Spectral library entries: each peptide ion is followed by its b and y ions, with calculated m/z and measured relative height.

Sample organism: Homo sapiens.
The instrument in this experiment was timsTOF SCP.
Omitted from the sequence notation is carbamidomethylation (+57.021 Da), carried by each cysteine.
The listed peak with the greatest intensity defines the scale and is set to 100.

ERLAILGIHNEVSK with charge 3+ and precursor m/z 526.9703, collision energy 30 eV
234.145 [47] "y2"
286.151 [41] "b2"
333.213 [30] "y3"
357.182 [60] "y6++"
462.256 [26] "y4"
470.272 [77] "b4"
502.306 [100] "b9++"
559.327 [54] "b10++"
576.299 [73] "y5"
583.356 [78] "b5"
623.849 [63] "b11++"
673.383 [51] "b12++"
696.440 [33] "b6"
713.358 [58] "y6"
716.899 [48] "b13++"
753.462 [35] "b7"
826.442 [23] "y7"
866.546 [34] "b8"
883.463 [11] "y8"
1003.605 [49] "b9"
1109.631 [44] "y10"

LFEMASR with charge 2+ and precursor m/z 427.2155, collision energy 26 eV
261.160 [54] "b2"
262.151 [52] "y2"
333.188 [100] "y3"
464.229 [57] "y4"
521.243 [50] "b4"
593.271 [95] "y5"
740.340 [99] "y6"

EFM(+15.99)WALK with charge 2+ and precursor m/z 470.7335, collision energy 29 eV
260.197 [19] "y2"
331.234 [44] "y3"
424.154 [30] "b3"
517.313 [74] "y4"
664.349 [100] "y5"
681.270 [40] "b5"
811.417 [13] "y6"

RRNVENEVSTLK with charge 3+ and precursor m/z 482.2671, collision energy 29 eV
313.210 [58] "b2"
328.185 [86] "b5++"
448.277 [23] "y4"
449.728 [100] "b7++"
499.262 [63] "b8++"
542.778 [53] "b9++"
593.302 [56] "b10++"
649.844 [51] "b11++"
655.363 [26] "b5"
676.388 [23] "y6"
769.406 [27] "b6"
919.473 [24] "y8"

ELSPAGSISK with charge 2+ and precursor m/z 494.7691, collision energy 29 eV
234.145 [15] "y2"
243.134 [14] "b2"
330.166 [16] "b3"
347.229 [33] "y3"
434.261 [12] "y4"
491.282 [27] "y5"
555.277 [12] "b6"
562.320 [65] "y6"
659.372 [100] "y7"
746.404 [68] "y8"
859.488 [6] "y9"

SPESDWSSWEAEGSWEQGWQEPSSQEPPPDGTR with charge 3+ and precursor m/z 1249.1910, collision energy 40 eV
370.190 [34] "y7++"
448.215 [75] "y4"
545.268 [5] "y5"
634.299 [58] "y12++"
702.273 [33] "b6"
739.373 [100] "y7"
762.850 [55] "y14++"
789.305 [31] "b7"
884.400 [82] "y16++"
1083.506 [43] "y10"
1149.506 [11] "y20++"
1178.017 [65] "y21++"
1242.539 [46] "y22++"

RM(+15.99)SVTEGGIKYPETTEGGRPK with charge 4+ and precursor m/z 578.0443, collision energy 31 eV
244.166 [65] "y2"
389.182 [59] "b7++"
423.227 [90] "y8++"
457.288 [34] "y4"
490.244 [31] "b4"
514.310 [100] "y5"
591.292 [30] "b5"
617.807 [34] "y11++"
619.814 [49] "b11++"
643.352 [34] "y6"
720.334 [57] "b6"
732.861 [39] "b13++"
744.400 [53] "y7"
795.418 [23] "y15++"
845.448 [11] "y8"
947.461 [42] "b9"
955.452 [46] "b18++"
1033.502 [17] "b19++"

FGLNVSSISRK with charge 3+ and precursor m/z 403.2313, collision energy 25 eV
318.181 [31] "b3"
339.201 [43] "y6++"
390.246 [100] "y3"
432.224 [24] "b4"
445.756 [49] "y8++"
502.298 [24] "y9++"
503.330 [28] "y4"
530.809 [27] "y10++"
531.291 [18] "b10++"
590.362 [36] "y5"
618.325 [13] "b6"
677.394 [41] "y6"
776.462 [16] "y7"
890.505 [24] "y8"

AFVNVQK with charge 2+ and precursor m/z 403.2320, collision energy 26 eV
219.113 [44] "b2"
275.171 [31] "y2"
318.181 [38] "b3"
374.240 [21] "y3"
488.283 [100] "y4"
531.293 [18] "b5"
587.351 [82] "y5"
734.420 [21] "y6"